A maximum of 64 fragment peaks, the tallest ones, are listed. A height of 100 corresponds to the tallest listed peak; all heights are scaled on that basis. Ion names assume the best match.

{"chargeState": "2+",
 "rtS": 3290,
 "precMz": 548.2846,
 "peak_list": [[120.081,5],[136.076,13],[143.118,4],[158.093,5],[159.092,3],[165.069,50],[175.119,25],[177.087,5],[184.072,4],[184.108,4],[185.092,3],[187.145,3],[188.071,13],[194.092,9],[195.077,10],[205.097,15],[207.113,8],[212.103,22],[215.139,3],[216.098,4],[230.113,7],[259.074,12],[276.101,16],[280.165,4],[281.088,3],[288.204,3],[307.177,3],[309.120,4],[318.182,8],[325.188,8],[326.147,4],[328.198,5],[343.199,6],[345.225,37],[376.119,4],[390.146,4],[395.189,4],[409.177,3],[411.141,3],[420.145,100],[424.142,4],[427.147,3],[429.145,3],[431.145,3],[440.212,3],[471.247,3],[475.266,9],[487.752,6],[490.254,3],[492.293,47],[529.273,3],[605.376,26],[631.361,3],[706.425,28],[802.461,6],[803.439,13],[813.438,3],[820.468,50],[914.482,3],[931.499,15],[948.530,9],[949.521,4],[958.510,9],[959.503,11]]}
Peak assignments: y1 (175.119), y2 (288.204), y3 (345.225), y4 (492.293), y5 (605.376), y6 (706.425), y7 (820.468), y8 (948.530), b2 (276.101), b3 (390.146), y1-NH3 (158.093), y3-NH3 (328.198), y4-NH3 (475.266), y7-H2O (802.461), y7-NH3 (803.439), y8-NH3 (931.499), b2-CH4SO (212.103), b2-NH3 (259.074), b3-CH4SO (326.147), int(TL-CO) (187.145), int(FG) (205.097), int(TL) (215.139), int(NT) (216.098), int(LFG) (318.182), immonium F (120.081)
Peptide: M(ox)QNTLFGIR 99%
Formula: C47H78N14O14S
Monoisotopic mass: 1094.5543 Da
Mass error: +0.3 ppm
Matched intensity: 53%
Bond coverage: 8 of 8
Taxon: Salpingoeca rosetta
Measured neutral mass: 1094.555 Da

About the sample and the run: The peptides come from proteins digested with trypsin.